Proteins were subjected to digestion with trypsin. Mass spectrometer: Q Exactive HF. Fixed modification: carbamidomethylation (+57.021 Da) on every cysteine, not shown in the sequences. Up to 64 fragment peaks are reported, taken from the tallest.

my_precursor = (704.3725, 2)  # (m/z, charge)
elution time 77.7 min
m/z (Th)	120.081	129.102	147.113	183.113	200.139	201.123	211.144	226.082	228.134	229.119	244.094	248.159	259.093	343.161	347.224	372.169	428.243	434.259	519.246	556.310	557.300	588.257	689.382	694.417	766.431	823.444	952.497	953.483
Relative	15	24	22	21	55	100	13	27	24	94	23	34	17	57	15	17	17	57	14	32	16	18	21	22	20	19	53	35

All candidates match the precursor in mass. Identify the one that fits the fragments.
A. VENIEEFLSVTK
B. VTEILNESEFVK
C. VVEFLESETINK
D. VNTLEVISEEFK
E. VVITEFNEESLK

Chosen: A (VENIEEFLSVTK). Matched b and y ions by option: 9 for A, 2 for B, 1 for C, 3 for D and 3 for E.

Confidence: 99%
Fragment assignments:
F immonium 120.081
y1-18 129.102
y1 147.113
int. NI-28 200.139
a2 201.123
int. EN-18 226.082
int. NI 228.134
b2 229.119
int. EN 244.094
y2 248.159
int. EE 259.093
b3 343.161
y3 347.224
y4 434.259
int. IEEF 519.246
y6 694.417
y7 823.444
y8 952.497